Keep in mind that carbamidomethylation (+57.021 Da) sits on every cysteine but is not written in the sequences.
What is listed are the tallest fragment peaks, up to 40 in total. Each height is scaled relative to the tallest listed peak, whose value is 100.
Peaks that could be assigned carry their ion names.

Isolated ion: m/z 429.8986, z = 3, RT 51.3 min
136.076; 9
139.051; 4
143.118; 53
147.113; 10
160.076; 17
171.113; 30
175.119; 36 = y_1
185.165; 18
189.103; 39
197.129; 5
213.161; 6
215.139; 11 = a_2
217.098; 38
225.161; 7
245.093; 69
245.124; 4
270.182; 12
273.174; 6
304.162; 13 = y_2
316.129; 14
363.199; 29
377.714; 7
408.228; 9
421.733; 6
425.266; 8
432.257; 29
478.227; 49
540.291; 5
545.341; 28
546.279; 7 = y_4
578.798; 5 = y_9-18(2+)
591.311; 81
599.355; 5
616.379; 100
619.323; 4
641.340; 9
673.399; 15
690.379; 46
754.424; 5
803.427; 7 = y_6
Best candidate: IEELEKEIER
Certainty: very likely
Modified residues: none
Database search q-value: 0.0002
From protein: Uncharacterized protein (A0A8R1WHJ2)
Position in protein: 151-160
Taxon: Bombyx mori
Neutral mass: 1286.674 Da
Residues whose order the peaks leave open: I1-L4, E5-K6, E7-I8

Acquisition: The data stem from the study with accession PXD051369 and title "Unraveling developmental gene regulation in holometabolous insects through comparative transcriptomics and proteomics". Taxon: Bombyx mori. The enzyme used for digestion was trypsin. Precursors were fragmented using HCD; instrument: Orbitrap Exploris 480.